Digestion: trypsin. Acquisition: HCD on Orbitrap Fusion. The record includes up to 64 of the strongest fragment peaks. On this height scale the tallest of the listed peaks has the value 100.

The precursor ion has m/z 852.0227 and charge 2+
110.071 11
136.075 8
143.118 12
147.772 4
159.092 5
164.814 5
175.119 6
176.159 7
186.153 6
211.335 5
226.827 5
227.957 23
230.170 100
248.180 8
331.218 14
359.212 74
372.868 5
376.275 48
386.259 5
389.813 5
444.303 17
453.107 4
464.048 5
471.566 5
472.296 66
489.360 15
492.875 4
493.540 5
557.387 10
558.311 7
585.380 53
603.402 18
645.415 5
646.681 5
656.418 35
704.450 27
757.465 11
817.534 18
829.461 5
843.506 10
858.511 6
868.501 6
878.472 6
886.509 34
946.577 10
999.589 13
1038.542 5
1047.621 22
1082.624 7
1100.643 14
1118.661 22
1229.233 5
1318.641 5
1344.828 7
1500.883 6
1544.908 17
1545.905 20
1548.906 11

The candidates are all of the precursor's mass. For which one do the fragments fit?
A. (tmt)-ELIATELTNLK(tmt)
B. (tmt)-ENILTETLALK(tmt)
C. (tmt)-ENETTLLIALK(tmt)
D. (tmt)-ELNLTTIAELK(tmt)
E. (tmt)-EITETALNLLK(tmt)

Choice A ((tmt)-ELIATELTNLK(tmt)). Matched b and y ion counts: 17 for A, 4 for B, 4 for C, 5 for D and 5 for E.

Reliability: very strong
Peaks accounted for: {"230.17": "cleaved tag", "359.21": "b1", "472.30": "b2", "585.38": "b3", "376.28": "y1", "656.42": "b4", "886.51": "b6", "704.45": "y4", "1118.66": "y8", "1047.62": "y7", "817.53": "y5", "603.40": "y3", "444.30": "a2", "489.36": "y2", "1100.64": "b8", "331.22": "a1", "999.59": "b7", "757.47": "b5", "843.51": "parent-17(2+)", "946.58": "y6", "557.39": "a3", "1082.62": "b8-18", "1344.83": "y10", "858.51": "a6", "868.50": "b6-18"}